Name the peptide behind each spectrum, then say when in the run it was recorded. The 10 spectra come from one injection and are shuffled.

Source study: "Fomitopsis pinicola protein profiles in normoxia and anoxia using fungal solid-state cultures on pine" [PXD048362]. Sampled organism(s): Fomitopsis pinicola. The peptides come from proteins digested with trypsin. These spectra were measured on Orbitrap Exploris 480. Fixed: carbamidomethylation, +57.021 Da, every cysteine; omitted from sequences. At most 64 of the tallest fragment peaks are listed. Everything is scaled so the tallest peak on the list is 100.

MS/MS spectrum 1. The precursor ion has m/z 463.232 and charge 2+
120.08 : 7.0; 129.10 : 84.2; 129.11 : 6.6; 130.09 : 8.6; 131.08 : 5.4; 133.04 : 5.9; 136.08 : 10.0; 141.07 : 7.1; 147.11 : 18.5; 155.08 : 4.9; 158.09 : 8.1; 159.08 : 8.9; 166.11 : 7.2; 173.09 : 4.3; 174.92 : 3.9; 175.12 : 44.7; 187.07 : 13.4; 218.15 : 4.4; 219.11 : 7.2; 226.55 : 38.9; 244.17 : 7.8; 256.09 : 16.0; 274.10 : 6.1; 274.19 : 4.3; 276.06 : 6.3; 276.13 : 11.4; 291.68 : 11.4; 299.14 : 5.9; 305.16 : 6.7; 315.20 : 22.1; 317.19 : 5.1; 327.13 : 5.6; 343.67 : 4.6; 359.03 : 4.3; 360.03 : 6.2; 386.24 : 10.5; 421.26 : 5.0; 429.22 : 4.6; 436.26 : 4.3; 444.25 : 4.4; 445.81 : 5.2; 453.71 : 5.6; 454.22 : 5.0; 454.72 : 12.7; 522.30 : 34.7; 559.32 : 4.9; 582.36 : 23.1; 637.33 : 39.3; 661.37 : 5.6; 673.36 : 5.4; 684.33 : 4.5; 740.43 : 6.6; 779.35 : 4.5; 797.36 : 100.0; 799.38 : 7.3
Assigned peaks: [(120.08, "immonium F"), (129.11, "immonium R"), (133.04, "immonium C(cam)"), (158.09, "y1-17"), (175.12, "y1"), (274.19, "y2"), (421.26, "y3"), (454.22, "precursor-18(2+)"), (454.72, "precursor-17(2+)"), (522.30, "y4"), (637.33, "y5"), (779.35, "y6-18"), (797.36, "y6")]
Rank 1: KCDTFVR (confident, 99%)
Further peaks fit a co-eluting peptide: ADSAPVAPAK/2 at m/z 463.75, with y1 147.11, b2 187.07, y2 218.15, b3 274.10, y3 315.20, y4 386.24, y6 582.36, y8 740.43
RT (min): 12.9

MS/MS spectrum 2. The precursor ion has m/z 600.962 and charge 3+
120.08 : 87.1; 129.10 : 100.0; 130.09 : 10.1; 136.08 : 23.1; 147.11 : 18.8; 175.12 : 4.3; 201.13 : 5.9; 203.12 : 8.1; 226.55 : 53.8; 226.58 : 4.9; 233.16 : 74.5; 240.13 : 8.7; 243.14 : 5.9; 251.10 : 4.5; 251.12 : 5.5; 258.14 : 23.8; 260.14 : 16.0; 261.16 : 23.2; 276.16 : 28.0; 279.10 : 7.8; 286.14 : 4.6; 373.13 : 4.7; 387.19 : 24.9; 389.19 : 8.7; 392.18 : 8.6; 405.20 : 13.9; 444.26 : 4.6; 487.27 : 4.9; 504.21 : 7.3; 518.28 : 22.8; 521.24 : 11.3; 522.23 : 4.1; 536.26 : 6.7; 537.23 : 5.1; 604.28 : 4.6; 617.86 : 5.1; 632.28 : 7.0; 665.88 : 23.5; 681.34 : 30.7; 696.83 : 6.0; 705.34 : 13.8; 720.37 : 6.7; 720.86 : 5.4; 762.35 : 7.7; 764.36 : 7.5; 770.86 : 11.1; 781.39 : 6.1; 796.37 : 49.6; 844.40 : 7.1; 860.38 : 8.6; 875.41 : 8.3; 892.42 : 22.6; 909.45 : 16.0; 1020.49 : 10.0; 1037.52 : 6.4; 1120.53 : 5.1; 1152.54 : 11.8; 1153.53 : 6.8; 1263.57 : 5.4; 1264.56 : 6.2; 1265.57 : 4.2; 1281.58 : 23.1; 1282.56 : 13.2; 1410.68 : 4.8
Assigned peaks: [(120.08, "immonium F"), (129.10, "y1-18"), (130.09, "y1-17"), (136.08, "immonium Y"), (147.11, "y1"), (233.16, "a2"), (243.14, "int. LE"), (258.14, "y2-18"), (260.14, "int. MK"), (261.16, "b2"), (276.16, "y2"), (279.10, "int. DY"), (387.19, "y3-18"), (389.19, "int. MKE"), (392.18, "int. LDY"), (405.20, "y3"), (504.21, "int. MKED"), (518.28, "y4"), (681.34, "y5"), (696.83, "y11-17(2+)"), (705.34, "y11(2+)"), (762.35, "y12-17(2+)"), (764.36, "b6"), (770.86, "y12(2+)"), (796.37, "y6"), (844.40, "y13(2+)"), (892.42, "b7"), (909.45, "y7"), (1020.49, "y8-17"), (1037.52, "y8"), (1120.53, "b9"), (1152.54, "y9"), (1263.57, "y10-18"), (1264.56, "y10-17"), (1265.57, "b10-18"), (1281.58, "y10")]
Rank 1: LFMKEDQLDYLEEK (confident, 99%)
RT (min): 62.9

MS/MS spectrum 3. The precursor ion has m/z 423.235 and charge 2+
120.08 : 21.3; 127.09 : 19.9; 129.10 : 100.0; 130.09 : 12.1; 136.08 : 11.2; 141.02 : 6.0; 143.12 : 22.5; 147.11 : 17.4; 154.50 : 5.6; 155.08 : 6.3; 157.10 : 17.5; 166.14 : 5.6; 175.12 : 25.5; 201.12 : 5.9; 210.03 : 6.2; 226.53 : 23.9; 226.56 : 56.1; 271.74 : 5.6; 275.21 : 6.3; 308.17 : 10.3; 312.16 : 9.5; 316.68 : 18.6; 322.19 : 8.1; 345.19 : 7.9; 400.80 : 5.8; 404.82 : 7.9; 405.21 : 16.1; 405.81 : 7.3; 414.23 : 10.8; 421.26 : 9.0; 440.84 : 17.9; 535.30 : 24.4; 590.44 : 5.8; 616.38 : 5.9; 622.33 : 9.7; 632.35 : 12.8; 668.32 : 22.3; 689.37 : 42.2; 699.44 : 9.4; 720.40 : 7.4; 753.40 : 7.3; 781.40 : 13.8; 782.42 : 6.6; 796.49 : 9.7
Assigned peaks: [(120.08, "immonium F"), (127.09, "int. GP-28"), (129.10, "a2"), (155.08, "int. GP"), (157.10, "b2"), (175.12, "y1"), (308.17, "y5-17(2+)"), (316.68, "y5(2+)"), (322.19, "y2"), (345.19, "y6(2+)"), (414.23, "precursor-18(2+)"), (421.26, "y3"), (535.30, "y4"), (632.35, "y5"), (689.37, "y6")]
Rank 1: GVGPNVFR (confident, 99%)
RT (min): 34.2

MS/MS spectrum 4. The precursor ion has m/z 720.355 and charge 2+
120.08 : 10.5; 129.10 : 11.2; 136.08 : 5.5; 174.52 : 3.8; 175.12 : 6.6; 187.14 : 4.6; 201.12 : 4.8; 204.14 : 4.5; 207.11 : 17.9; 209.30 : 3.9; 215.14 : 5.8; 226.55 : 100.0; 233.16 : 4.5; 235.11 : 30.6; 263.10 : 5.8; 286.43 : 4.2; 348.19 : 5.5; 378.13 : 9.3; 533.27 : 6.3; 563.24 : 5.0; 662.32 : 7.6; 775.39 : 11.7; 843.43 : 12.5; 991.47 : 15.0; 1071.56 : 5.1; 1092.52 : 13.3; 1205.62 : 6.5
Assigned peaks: [(120.08, "immonium F"), (175.12, "y1"), (187.14, "int. LT-28"), (207.11, "a2"), (215.14, "int. LT"), (235.11, "b2"), (348.19, "b3"), (533.27, "y5"), (662.32, "y6"), (775.39, "y7"), (991.47, "y9"), (1092.52, "y10")]
Rank 1: SFLTSELEAAESR (confident, 99%)
RT (min): 71.9

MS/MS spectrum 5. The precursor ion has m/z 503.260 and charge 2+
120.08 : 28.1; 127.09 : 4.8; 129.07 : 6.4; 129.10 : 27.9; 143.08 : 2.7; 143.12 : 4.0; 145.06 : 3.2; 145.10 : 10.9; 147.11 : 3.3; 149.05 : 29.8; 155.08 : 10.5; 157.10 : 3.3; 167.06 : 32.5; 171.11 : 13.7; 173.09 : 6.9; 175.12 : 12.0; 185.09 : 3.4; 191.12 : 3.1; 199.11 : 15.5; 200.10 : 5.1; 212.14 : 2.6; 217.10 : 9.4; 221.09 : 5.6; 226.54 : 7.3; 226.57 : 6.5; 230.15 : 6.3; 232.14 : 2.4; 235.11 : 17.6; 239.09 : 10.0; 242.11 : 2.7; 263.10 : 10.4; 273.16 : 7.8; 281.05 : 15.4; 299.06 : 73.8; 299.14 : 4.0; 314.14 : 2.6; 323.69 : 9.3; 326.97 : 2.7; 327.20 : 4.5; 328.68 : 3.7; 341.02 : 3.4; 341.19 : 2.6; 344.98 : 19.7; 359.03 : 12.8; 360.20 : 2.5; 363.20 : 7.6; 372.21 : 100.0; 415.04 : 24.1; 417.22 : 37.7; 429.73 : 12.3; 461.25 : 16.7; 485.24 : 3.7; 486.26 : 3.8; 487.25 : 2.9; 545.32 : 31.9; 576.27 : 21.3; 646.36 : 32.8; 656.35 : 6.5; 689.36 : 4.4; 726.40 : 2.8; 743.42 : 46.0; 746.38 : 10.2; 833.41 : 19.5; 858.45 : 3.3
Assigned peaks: [(120.08, "immonium F"), (171.11, "int. PT-28"), (175.12, "y1"), (199.11, "int. PT"), (212.14, "int. TK-18"), (230.15, "int. TK"), (232.14, "y2"), (235.11, "a2"), (263.10, "b2"), (273.16, "y5(2+)"), (314.14, "int. DPT"), (323.69, "y6(2+)"), (327.20, "int. PTK"), (360.20, "y3"), (363.20, "y7-18(2+)"), (372.21, "y7(2+)"), (417.22, "y4"), (429.73, "y8(2+)"), (545.32, "y5"), (646.36, "y6"), (743.42, "y7"), (858.45, "y8")]
Rank 1: FDPTKGQGR (confident, 99%)
RT (min): 12.6

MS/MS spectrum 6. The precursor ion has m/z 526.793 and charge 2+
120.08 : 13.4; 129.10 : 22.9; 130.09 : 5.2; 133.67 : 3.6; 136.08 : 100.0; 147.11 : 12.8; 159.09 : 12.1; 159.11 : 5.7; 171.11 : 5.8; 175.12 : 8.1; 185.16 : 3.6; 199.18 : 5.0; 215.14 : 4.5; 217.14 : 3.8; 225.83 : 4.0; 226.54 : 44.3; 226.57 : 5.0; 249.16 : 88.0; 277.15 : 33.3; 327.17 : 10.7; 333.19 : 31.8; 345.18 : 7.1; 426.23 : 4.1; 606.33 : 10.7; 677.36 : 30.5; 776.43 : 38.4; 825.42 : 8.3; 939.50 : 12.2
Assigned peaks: [(129.10, "y1-18"), (130.09, "y1-17"), (136.08, "immonium Y"), (147.11, "y1"), (159.09, "immonium W"), (171.11, "int. VA"), (249.16, "a2"), (277.15, "b2"), (333.19, "y2"), (345.18, "int. VASS"), (606.33, "y5"), (677.36, "y6"), (776.43, "y7"), (939.50, "y8")]
Rank 1: LYVASSVWK (confident, 99%)
RT (min): 52.7

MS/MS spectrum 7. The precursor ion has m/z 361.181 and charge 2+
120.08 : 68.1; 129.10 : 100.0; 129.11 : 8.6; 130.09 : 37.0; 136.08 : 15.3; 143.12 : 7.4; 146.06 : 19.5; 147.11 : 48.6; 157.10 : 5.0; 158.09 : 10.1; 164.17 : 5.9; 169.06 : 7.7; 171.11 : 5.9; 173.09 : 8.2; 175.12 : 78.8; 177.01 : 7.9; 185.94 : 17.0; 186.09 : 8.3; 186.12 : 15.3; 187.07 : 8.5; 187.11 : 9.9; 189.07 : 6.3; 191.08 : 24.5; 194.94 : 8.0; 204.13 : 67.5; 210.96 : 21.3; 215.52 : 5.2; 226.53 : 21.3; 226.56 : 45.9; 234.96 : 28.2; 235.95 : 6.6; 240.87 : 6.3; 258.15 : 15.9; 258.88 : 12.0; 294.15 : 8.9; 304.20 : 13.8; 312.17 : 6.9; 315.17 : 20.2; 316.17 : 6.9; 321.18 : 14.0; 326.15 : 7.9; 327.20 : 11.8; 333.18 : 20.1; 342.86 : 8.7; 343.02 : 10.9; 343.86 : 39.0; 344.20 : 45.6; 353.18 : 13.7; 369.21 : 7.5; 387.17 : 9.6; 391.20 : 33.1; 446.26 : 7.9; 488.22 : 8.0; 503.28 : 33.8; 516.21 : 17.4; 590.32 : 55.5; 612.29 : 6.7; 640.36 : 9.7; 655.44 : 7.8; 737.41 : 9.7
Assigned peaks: [(129.10, "y1-18"), (130.09, "y1-17"), (147.11, "y1"), (186.12, "y2-18"), (187.11, "y2-17"), (191.08, "a2"), (204.13, "y2"), (258.15, "int. SGL"), (315.17, "y3-18"), (333.18, "y3"), (446.26, "y4"), (503.28, "y5"), (590.32, "y6")]
Rank 1: MSGLEGK (confident, 99%)
RT (min): 15.0

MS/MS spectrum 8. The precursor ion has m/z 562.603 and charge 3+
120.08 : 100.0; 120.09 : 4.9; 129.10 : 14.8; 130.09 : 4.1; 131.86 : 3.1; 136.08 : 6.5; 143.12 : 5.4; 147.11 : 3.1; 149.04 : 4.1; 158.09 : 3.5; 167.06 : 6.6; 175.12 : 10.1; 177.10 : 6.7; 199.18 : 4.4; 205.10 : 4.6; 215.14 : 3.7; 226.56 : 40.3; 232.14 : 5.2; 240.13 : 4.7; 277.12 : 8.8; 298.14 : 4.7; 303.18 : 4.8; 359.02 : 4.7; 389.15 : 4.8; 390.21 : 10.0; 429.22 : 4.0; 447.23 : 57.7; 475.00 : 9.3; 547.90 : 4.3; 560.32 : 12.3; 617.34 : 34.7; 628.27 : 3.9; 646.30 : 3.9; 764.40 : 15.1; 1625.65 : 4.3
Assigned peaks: [(120.08, "immonium F"), (158.09, "y1-17"), (175.12, "y1"), (177.10, "int. FG-28"), (205.10, "int. FG"), (232.14, "y2"), (240.13, "b2-18"), (277.12, "int. FE"), (303.18, "y3"), (389.15, "int. DCL"), (390.21, "y4"), (429.22, "y5-18"), (447.23, "y5"), (560.32, "y6"), (617.34, "y7"), (764.40, "y8")]
Rank 1: EKDCLFEFGLGSAGR (confident, 99%)
RT (min): 67.6

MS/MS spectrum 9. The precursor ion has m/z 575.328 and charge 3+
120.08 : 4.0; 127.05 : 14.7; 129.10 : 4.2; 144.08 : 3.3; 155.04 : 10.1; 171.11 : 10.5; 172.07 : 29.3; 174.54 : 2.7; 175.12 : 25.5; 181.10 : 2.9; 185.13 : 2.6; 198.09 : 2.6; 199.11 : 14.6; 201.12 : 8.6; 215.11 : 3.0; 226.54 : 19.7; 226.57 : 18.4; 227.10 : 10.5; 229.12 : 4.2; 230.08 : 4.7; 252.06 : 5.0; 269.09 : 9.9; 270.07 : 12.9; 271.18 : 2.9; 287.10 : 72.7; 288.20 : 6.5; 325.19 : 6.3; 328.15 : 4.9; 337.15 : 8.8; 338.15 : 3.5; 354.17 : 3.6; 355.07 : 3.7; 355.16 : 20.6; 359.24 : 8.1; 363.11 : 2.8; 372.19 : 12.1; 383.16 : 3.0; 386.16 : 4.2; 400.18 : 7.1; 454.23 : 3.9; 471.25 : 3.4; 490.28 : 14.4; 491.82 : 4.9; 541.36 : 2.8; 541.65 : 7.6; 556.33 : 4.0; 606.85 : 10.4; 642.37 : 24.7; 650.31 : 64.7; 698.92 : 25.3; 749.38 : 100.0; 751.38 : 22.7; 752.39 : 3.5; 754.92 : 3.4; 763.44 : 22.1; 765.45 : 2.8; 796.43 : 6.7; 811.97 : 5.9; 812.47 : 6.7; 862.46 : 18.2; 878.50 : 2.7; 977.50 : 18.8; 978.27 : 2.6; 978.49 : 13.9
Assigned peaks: [(171.11, "a2"), (175.12, "y1"), (181.10, "b2-18"), (199.11, "b2"), (271.18, "y4(2+)"), (328.15, "b3"), (491.82, "y8(2+)"), (541.36, "y4"), (541.65, "y14(3+)"), (556.33, "y9(2+)"), (606.85, "y10(2+)"), (642.37, "y11(2+)"), (698.92, "y12(2+)"), (754.92, "y13-17(2+)"), (763.44, "y13(2+)"), (811.97, "y14(2+)"), (812.47, "y14(2+) isotope")]
Rank 1: TPELATEVTLQPIRR (confident, 99%)
Further peaks fit a co-eluting peptide: GNDIVCMAIR/2 at m/z 574.78, with b2 172.07, b3 287.10, y2 288.20, y3 359.24, b4 400.18, y4 490.28, y5 650.31, y6 749.38, y7 862.46
RT (min): 53.4

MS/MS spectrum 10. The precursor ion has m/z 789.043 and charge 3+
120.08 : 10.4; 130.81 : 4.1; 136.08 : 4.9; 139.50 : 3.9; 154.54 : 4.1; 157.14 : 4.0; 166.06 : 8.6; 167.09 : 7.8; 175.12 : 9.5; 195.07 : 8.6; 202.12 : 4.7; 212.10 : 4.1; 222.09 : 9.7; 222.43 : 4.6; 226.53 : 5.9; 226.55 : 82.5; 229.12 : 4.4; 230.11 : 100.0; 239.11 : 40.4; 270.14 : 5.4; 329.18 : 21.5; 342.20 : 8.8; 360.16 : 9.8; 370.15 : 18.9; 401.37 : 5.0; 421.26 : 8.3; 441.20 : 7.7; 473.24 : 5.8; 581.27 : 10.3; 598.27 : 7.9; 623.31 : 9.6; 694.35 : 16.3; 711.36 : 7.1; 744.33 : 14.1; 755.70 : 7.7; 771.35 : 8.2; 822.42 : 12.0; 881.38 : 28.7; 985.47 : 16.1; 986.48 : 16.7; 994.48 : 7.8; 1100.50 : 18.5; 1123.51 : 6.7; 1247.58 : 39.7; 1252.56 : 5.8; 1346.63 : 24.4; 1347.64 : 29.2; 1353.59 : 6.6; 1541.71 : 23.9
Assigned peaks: [(136.08, "immonium Y"), (175.12, "y1"), (239.11, "b2"), (342.20, "int. LDL"), (360.16, "int. MLD"), (370.15, "b3"), (441.20, "y6(2+)"), (473.24, "int. MLDL"), (581.27, "y4"), (598.27, "b5"), (711.36, "b6"), (744.33, "y5"), (771.35, "y12(2+)"), (881.38, "y6"), (994.48, "y7"), (1123.51, "y8"), (1252.56, "y9"), (1353.59, "y10"), (1541.71, "y12")]
Rank 1: THMLDLISTTEEIHYENYR (confident, 99%)
Further peaks fit a co-eluting peptide: TQVFDYQASDFVR/2 at m/z 788.38, with b2 230.11, b3 329.18, y3 421.26, y5 623.31, y6 694.35, y7 822.42, y8 985.47, y9 1100.50, y10 1247.58, y11 1346.63
RT (min): 67.9